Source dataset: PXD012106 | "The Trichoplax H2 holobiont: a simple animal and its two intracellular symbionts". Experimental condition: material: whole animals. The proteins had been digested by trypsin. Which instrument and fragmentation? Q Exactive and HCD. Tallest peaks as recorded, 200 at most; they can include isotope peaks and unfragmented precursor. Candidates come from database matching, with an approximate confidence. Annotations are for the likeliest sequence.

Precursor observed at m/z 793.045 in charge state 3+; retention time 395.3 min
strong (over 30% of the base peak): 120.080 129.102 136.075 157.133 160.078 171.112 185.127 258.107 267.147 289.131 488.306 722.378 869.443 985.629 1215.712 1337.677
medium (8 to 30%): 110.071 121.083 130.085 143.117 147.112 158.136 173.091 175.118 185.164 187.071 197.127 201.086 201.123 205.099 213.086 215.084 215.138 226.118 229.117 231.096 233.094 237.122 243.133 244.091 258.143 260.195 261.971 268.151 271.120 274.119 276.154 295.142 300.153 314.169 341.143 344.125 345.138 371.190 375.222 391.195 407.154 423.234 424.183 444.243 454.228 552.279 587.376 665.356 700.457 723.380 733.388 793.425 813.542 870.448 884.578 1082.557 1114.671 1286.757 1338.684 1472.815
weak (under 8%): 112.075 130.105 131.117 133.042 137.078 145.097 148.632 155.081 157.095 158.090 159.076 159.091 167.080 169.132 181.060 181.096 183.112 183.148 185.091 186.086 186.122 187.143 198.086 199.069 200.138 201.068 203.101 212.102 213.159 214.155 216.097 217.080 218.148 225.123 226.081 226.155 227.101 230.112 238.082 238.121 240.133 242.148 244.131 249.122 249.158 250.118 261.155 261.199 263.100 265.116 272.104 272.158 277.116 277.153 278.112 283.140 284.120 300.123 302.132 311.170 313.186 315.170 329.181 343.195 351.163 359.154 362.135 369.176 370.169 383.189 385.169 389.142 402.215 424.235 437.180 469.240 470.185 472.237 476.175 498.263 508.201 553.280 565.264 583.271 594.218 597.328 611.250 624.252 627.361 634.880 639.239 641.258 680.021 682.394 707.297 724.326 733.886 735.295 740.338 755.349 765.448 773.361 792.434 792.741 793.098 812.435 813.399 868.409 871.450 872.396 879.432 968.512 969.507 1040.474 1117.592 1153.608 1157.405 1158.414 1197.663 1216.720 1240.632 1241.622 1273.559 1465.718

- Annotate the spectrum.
  120.080 [imm(F)] | 1337.677 [y12] | 722.378 [y6] | 869.443 [y7] | 136.075 [imm(Y)] | 1338.684 [y12 M+1] | 205.099 [a2] | 870.448 [y7 M+1] | 175.118 [y1] | 215.084 [b2-H2O] | 552.279 [y4] | 233.094 [b2] | 423.234 [y3] | 344.125 [b3-H2O] | 723.380 [y6 M+1] | 121.083 [imm(F) M+1] | 345.138 [internal-TEN] | 1082.557 [y9] | 391.195 [internal-NYL] | 665.356 [y5] | 733.388 [y13²⁺] | 407.154 [internal-ENY] | 362.135 [b3] | 968.512 [y8] | 476.175 [b4] | 133.042 [imm(C(cam))] | 813.399 [y14²⁺] | 639.239 [b5] | 553.280 [y4 M+1] | 469.240 [internal-PSANV] | 389.142 [internal-ENY-H2O] | 370.169 [internal-PSAN] | 508.201 [internal-TENY] | 1240.632 [y11] | 969.507 [y8 M+1] | 733.886 [y13²⁺ M+1] | 871.450 [y7 M+2] | 735.295 [b6-NH3] | 424.235 [y3 M+1] | 402.215 [internal-LC[Carbamidomethyl]K] | 437.180 [internal-YLC[Carbamidomethyl]] | 137.078 [imm(Y) M+1] | 313.186 [internal-KPS] | 158.090 [y1-NH3]

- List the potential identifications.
  MTENYLC[Carbamidomethyl]KPSANVFGIEFTR
Match probability: 0.99
Another precursor seems to contribute: IGEATETALLVLVEK (2+), giving 147.112 [y1] | 171.112 [b2] | 276.154 [y2] | 300.153 [b3] | 371.190 [b4] | 375.222 [y3] | 472.237 [b5] | 488.306 [y4] | 587.376 [y5] | 700.457 [y6] | 773.361 [b8] | 813.542 [y7] | 884.578 [y8] | 1215.712 [y11] | 1472.815 [y14]